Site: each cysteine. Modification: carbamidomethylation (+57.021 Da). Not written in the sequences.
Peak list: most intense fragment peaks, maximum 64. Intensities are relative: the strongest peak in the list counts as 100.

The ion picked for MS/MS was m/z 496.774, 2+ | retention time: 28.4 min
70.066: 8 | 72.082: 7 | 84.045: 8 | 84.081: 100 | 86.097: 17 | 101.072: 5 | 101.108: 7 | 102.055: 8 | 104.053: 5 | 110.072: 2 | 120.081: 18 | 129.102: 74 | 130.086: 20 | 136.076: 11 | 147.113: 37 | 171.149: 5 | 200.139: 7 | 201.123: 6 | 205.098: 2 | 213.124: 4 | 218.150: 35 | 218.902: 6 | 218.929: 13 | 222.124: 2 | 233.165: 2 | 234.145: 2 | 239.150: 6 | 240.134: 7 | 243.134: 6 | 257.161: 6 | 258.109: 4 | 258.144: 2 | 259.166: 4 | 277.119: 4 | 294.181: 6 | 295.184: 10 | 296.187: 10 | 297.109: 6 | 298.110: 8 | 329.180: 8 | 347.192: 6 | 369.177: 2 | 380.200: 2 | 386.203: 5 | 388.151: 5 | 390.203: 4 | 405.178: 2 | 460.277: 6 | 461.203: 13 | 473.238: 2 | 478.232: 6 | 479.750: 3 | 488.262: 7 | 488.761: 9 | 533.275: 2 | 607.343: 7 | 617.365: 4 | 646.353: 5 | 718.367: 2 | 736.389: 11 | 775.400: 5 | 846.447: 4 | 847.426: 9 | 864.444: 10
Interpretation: KQEFLEAK
Confidence: near certain
Matched intensity: 72%; Backbone bonds with an ion: 7 of 7; Protein match: Charged multivesicular body protein 4 (shrb, Q8T0Q4); Protein positions: 35-42; Measured neutral mass: 991.533 Da
Fragment ions: 84.045 (imm(E-H2O)) | 84.081 (imm(K-NH3)) | 86.097 (imm(L/I)) | 101.072 (imm(Q)) | 101.108 (a1) | 102.055 (imm(E)) | 120.081 (imm(F)) | 129.102 (y1-H2O) | 130.086 (y1-NH3) | 147.113 (y1) | 200.139 (y2-H2O) | 201.123 (y2-NH3) | 218.150 (y2) | 239.150 (b2-H2O) | 240.134 (b2-NH3) | 257.161 (b2) | 329.180 (y3-H2O) | 347.192 (y3) | 369.177 (b3-NH3) | 386.203 (b3) | 390.203 (int(EFL)) | 405.178 (int(QEF)) | 460.277 (y4) | 488.262 (prec-NH3²⁺) | 533.275 (b4) | 607.343 (y5) | 646.353 (b5) | 736.389 (y6) | 775.400 (b6) | 847.426 (y7-NH3) | 864.444 (y7)

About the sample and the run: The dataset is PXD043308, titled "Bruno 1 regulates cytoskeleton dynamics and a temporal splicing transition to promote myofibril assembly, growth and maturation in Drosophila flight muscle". organism=Drosophila melanogaster. Sample details: material: flight muscle. Proteolysis: trypsin. How were the spectra acquired? On Q Exactive HF, using HCD.